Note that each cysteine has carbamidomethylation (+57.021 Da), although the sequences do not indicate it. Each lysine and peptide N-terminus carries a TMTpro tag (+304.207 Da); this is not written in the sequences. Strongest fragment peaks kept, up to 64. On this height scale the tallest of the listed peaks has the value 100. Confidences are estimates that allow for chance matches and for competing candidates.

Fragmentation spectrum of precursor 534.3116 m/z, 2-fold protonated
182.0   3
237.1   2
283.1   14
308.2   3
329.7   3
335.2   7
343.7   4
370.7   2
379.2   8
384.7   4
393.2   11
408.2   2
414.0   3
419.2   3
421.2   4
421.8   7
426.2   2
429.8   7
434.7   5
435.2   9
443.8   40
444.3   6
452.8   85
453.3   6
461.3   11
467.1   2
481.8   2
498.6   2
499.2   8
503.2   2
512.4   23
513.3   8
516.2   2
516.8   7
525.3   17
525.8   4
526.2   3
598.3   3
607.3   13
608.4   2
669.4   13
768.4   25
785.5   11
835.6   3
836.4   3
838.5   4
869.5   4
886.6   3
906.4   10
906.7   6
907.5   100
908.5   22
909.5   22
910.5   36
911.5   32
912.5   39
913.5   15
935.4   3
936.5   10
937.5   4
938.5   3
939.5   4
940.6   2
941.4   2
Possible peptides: {"RPGAVTY": "95%"}
PTMs: only the fixed ones
Error: -0.9 ppm
Explained intensity: 26%
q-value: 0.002
Precursor neutral mass: 1066.609 Da
Residues the ladder does not order: P2-G3, A4-V5
Peak labels:
y1 182.0
y2 283.1
b5^2 393.2
y4-18 435.2
b6^2 443.8
y4 453.3
b1 461.3
prec-18^2 525.3
b3-17 598.3
y6 607.3
y6 13C 608.4
b4-17 669.4
b5-17 768.4
b5 785.5
b6-17 869.5
b6 886.6

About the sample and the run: Sampled organism(s): Streptomyces formicae. Sample details: material: whole-cell biomass; medium: SFM agar; time: 5 days growth. The protein sample was treated with trypsin for digestion. Precursors were fragmented using CID; instrument: Orbitrap Eclipse. Fragments were measured at unit resolution, so match them within 0.5 m/z.